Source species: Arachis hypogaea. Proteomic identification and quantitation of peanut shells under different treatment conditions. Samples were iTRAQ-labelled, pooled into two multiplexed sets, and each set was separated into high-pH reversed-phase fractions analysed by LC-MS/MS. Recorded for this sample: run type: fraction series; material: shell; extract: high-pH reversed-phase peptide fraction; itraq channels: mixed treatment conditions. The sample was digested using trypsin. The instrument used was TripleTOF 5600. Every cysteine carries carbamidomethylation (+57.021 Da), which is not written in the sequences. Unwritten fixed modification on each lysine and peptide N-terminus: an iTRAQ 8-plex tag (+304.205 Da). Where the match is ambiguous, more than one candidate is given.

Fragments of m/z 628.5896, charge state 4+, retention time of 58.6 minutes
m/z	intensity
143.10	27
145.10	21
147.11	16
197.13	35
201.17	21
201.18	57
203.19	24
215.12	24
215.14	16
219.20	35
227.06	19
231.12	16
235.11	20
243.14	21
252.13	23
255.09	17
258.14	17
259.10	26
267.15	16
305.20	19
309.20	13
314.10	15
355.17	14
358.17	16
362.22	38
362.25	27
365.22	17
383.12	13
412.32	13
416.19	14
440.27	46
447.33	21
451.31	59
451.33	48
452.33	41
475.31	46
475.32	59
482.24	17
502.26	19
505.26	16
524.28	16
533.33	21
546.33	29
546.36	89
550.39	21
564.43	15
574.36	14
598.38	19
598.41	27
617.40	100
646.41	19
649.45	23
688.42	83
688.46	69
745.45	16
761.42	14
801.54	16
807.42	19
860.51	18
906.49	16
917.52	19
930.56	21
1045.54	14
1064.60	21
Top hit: GIAAAIEDSSIDFGDFFK
Est. probability: 99%
Not ruled out: none in contention
Modified residues: only the fixed ones
Elemental formula: C101[13C]14H175N25[15N]2O35
Monoisotopic mass: 2510.3154 Da
Precursor error: +5.5 ppm
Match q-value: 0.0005
Residues whose order the peaks leave open: G1-I2, I6-E7, D8-F13, G14-D15
Annotation:
617.40: b4
546.36: b3
688.42: b5
451.31: y1
475.32: b2
930.56: b7
447.33: a2
598.38: y2
917.52: y5
524.28: y6-17^2+
745.45: y3